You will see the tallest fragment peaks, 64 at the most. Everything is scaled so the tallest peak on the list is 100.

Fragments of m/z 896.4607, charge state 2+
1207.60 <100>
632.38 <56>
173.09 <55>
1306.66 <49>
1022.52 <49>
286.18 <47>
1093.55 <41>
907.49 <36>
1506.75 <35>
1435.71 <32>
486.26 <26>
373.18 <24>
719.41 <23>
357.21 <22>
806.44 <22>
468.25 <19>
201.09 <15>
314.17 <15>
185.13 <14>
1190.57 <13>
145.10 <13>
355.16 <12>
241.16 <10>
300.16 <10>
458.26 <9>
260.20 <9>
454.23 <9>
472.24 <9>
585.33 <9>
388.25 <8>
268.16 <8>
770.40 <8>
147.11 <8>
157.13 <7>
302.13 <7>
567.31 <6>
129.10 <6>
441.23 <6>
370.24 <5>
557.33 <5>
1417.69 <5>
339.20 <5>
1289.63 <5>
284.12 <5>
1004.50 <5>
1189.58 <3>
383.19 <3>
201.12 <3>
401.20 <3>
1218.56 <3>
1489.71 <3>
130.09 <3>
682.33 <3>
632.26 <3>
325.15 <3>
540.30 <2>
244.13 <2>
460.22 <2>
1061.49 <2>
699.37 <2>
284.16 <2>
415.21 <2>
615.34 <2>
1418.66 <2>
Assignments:
ion	m/z
y1-H2O	129.10
y1-NH3	130.09
a2	145.10
y1	147.11
int. AI-CO	157.13
b2	173.09
int. AI	185.13
int. AE	201.09
y2	260.20
b3-H2O	268.16
b3	286.18
int. AEV	300.16
int. IAE	314.17
b4-H2O	339.20
b4	357.21
y3-H2O	370.24
y3	388.25
a5	458.26
int. SPFQ	460.22
b5-H2O	468.25
b5	486.26
a6	557.33
b6-H2O	567.31
b6	585.33
y5	632.38
b7	699.37
y6	719.41
b8	770.40
y7	806.44
y8	907.49
y9-H2O	1004.50
y9	1022.52
y10	1093.55
y11-H2O	1189.58
y11-NH3	1190.57
y11	1207.60
y12-NH3	1289.63
y12	1306.66
y13-H2O	1417.69
y13	1435.71
y14-NH3	1489.71
y14	1506.75
Rank 1: TAIAEVNADTSSPFQLK
Chance of being right: 0.99
Matched intensity: 88% | Bond coverage: 14 of 16 | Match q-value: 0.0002 | Taxon: Frankia alni

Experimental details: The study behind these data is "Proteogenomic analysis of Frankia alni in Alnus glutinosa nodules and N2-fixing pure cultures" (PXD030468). The specimen is from Frankia alni. The digesting enzyme was trypsin. The measurements were made on Q Exactive HF.